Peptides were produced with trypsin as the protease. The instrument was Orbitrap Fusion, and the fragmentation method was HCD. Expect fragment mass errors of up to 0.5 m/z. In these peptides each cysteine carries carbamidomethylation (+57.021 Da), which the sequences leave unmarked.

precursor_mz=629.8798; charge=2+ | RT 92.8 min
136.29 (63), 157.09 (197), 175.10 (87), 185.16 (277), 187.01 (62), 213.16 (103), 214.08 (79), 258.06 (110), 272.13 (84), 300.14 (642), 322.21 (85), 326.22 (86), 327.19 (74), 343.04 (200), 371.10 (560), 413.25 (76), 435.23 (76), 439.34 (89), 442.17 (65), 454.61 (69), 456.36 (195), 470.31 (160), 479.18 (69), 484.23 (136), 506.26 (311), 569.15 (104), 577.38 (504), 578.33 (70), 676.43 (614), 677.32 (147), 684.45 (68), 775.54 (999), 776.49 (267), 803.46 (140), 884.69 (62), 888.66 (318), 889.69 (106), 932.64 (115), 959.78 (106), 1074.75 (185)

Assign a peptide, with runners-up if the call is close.
LADAIVVAALFR (99%)

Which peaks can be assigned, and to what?
a2 or y1-H2O (157.09); y1 (175.10); b2 (185.16); a3 (272.13); b3 (300.14); y2 (322.21); a4 (343.04); b4 (371.10); y3 (435.23); a5 (456.36); b5 (484.23); y4 (506.26); y5 (577.38); y5 M+1 (578.33); y6 (676.43); y6 M+1 (677.32); y7 (775.54); y7 M+1 (776.49); y8 (888.66); y8 M+1 (889.69); y9 (959.78); y10 (1074.75)

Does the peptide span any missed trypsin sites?
Zero.

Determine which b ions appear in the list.
b2, b3, b4 and b5.

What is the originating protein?
Putative glutamate--cysteine ligase 2 (KEC54_22735, A0AAX3WE80), residues 240 to 251 (shared; other genes: 1).